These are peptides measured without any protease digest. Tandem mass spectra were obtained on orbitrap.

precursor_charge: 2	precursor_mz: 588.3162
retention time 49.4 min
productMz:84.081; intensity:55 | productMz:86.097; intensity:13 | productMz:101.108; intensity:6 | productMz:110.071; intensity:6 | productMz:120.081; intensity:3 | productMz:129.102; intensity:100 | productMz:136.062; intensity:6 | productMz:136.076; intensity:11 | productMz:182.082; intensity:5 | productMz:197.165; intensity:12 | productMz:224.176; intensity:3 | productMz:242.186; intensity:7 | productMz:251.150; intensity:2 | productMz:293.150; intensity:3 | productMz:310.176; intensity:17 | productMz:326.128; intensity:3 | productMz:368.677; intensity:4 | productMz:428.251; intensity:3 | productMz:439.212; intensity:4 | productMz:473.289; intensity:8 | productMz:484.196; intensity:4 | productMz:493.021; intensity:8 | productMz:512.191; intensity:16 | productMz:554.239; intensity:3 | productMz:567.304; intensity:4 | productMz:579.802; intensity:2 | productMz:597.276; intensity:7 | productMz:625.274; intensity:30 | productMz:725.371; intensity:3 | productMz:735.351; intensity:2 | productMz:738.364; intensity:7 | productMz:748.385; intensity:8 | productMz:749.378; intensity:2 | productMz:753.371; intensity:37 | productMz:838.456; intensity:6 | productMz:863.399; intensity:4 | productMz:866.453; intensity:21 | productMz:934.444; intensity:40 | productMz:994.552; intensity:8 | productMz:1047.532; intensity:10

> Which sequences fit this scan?
KIADMGHLKY - 99%

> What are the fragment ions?
| m/z | ion |
|---|---|
| 182.082 | y1 |
| 310.176 | y2 |
| 748.385 | y6 |
| 863.399 | y7 |
| 934.444 | y8 |
| 1047.532 | y9 |
| 242.186 | b2 |
| 428.251 | b4 |
| 753.371 | b7 |
| 866.453 | b8 |
| 994.552 | b9 |
| 293.150 | y2-NH3 |
| 224.176 | b2-H2O |
| 735.351 | b7-H2O |
| 368.677 | b7-NH3++ |
| 101.108 | a1 |
| 725.371 | a7 |
| 838.456 | a8 |
| 579.802 | precursor-NH3++ |
| 251.150 | int. HL |
| 326.128 | int. MGH |
| 439.212 | int. MGHL |
| 84.081 | imm. K-NH3 |
| 86.097 | imm. L/I |
| 110.071 | imm. H |
| 136.076 | imm. Y |

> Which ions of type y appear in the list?
y1, y2, y6, y7, y8 and y9.

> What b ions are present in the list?
b2, b4, b7, b8 and b9.

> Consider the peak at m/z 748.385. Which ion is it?
m/z 748.385 is due to y6, that is, the last 6 residues (MGHLKY), charge 1+.